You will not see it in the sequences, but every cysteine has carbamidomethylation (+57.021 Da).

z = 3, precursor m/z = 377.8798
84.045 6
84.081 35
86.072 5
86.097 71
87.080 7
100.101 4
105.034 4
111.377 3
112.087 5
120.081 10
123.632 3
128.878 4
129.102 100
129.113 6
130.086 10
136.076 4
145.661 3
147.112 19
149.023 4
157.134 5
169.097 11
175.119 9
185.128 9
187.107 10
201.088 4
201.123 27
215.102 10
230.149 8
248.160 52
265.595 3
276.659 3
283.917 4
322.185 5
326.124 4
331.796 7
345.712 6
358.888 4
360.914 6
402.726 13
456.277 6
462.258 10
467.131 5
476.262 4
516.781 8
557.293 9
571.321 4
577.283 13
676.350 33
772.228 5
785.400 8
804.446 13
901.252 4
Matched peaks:
147.11  y1 +K
248.16  y2 +T
462.26  y4 +VD
577.28  y5 +D
676.35  y6 +V
804.45  y7 +K
402.73  y7 2+
516.78  y9 2+ +DI
215.10  b2 +VD
456.28  b4 +IK
129.10  y1-H2O
130.09  y1-NH3
230.15  y2-H2O
187.11  a2
84.08  imm(K-NH3)
86.10  imm(L/I)
Best hit: VDIKVDVDTK
Est. probability: 99%
Calculated monoisotopic mass: 1130.6183 Da | Precursor error: -0.6 ppm | Bond coverage: 8 of 9 | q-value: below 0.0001 | Protein match: DUF4025 domain-containing protein (BATR1942_03680, A0ABM5LVB2) | Position in protein: 53-62 | Precursor neutral mass: 1130.618 Da

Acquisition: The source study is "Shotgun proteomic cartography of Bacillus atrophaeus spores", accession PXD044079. Source organism: Bacillus atrophaeus ATCC 9372. Shotgun proteomics was used to catalogue the proteome of Bacillus atrophaeus spores, a biological indicator used to test decontamination procedures. Four spore protein samples were analysed. Protease used: trypsin. Instrument of acquisition: Q Exactive HF.